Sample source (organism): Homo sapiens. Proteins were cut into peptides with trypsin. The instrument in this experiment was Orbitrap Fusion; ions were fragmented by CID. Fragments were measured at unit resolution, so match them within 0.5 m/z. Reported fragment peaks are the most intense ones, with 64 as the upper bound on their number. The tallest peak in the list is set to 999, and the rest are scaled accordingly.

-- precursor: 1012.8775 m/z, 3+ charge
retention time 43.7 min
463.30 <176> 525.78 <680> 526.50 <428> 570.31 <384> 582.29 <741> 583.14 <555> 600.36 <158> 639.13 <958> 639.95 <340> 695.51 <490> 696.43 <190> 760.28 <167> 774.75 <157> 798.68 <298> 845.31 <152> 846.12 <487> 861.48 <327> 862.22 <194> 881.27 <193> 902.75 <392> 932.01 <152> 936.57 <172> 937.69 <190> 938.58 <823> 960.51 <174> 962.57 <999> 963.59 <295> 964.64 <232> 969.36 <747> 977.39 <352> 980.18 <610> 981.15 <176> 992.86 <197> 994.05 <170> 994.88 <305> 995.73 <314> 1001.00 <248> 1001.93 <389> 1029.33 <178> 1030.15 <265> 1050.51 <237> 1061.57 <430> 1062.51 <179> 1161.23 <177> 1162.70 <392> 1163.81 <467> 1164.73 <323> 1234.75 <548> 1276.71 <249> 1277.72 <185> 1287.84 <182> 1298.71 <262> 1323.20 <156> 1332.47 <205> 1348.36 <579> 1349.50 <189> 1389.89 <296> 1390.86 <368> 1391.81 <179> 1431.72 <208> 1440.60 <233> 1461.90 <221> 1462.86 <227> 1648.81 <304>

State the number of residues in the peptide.
The peptide has 23 residues.

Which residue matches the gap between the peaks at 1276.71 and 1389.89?
Subtraction gives 113.18, which matches the residue mass of leucine or isoleucine (L/I) (113.08).

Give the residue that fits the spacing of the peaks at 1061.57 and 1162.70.
Between the peaks lies a gap of 101.13, matching threonine (T), for which the residue mass is 101.05.

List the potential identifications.
(tmt)-IVGAPMHDLLLWNNATVTTC(cam)HSK(tmt) - 99%

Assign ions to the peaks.
463.30 is y2 | 525.78 is b8 2+ | 570.31 is b4 | 600.36 is y3 | 639.13 is b10 2+ | 695.51 is b11 2+ | 861.48 is y5 | 881.27 is y13 2+ | 902.75 is b14 2+ | 937.69 is y14 2+ | 962.57 is y6 | 963.59 is y6 M+1 | 1029.33 is b17-H2O 2+ | 1050.51 is b8 | 1061.57 is y7 | 1062.51 is y7 M+1 | 1162.70 is y8 | 1163.81 is b9 | 1164.73 is b9 M+1 | 1276.71 is b10 | 1277.72 is b10 M+1 | 1287.84 is b21 2+ | 1389.89 is b11 | 1461.90 is y11 | 1462.86 is y11 M+1

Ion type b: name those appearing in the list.
b4, b8, b9, b10, b11, b14 and b21.

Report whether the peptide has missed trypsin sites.
No, none.